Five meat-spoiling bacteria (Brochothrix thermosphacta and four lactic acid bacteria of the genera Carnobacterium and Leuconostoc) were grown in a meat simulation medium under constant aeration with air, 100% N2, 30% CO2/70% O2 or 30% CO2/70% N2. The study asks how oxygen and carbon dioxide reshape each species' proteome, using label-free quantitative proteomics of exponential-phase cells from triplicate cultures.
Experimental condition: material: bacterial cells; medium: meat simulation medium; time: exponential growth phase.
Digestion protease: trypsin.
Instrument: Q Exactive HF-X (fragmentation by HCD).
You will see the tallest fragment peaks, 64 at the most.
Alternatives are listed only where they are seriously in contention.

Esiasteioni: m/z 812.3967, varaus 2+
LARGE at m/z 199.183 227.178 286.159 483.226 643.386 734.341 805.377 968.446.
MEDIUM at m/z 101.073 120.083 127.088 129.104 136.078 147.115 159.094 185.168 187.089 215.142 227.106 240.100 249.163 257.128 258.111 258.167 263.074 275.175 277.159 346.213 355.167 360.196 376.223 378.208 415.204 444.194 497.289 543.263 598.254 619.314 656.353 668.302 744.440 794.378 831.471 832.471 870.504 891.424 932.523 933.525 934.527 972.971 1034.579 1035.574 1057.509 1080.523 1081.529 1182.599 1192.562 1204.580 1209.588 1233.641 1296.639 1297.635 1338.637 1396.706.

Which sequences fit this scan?
#1 VWEQIYAN(+0.98)GADTQK (high)

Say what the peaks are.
[(101.073, "imm. Q"), (129.104, "y1-18"), (136.078, "imm. Y"), (147.115, "y1"), (159.094, "imm. W"), (258.167, "a2"), (275.175, "y2"), (286.159, "b2"), (376.223, "y3"), (415.204, "b3"), (444.194, "internal-WEQ"), (543.263, "b4"), (619.314, "y6"), (656.353, "b5"), (734.341, "y7"), (805.377, "y8"), (968.446, "y9"), (1081.529, "y10"), (1192.562, "y11-17"), (1209.588, "y11"), (1338.637, "y12")]

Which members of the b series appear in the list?
b2, b3, b4 and b5.

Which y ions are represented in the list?
y1, y2, y3, y6, y7, y8, y9, y10, y11 and y12.

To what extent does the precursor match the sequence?
Against the calculated m/z of 812.3861, the error is +13.0 ppm.